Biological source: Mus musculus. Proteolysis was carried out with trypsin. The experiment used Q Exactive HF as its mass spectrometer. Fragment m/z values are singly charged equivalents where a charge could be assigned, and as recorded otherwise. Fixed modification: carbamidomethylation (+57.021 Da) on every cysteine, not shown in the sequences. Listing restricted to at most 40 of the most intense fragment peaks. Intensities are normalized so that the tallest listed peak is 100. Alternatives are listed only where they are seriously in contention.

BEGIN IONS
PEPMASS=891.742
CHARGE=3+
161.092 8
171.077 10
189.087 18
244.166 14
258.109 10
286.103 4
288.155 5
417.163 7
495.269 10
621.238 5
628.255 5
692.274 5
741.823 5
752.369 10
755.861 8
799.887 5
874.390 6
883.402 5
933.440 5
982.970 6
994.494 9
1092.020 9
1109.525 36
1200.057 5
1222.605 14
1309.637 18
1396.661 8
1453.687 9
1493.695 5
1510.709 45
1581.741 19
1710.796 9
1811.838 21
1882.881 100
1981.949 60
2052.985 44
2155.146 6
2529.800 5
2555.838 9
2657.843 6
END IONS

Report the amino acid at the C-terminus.
Lysine, K.

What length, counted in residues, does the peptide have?
The peptide is 26 residues long.

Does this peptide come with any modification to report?
No reportable modification.

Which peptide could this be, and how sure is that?
STSSEEAVATEAGGSSLDELQENHPK 99%

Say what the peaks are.
- y2, 244.166
- y4, 495.269
- y6, 752.369
- y8, 994.494
- y9, 1109.525
- y10, 1222.605
- y11, 1309.637
- y12, 1396.661
- y13, 1453.687
- y14, 1510.709
- y14^2, 755.861
- y15, 1581.741
- y16, 1710.796
- y17, 1811.838
- y18, 1882.881
- y19, 1981.949
- y20, 2052.985
- b2, 189.087
- b6, 621.238
- b7, 692.274
- y14-17, 1493.695
- y18-17^2, 933.440
- y19-17^2, 982.970
- b2-18, 171.077
- b3-18, 258.109
- a2, 161.092
- int SSL, 288.155
- int SEEA, 417.163

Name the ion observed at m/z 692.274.
The identity of the m/z 692.274 peak is b7: the first 7 residues (STSSEEA), charge 1+.

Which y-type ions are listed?
y2, y4, y6, y8, y9, y10, y11, y12, y13, y14, y15, y16, y17, y18, y19 and y20.

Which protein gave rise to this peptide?
Unconventional prefoldin RPB5 interactor (Uri1, Q3TLD5), residues 437 to 462.

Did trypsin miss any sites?
The peptide contains none.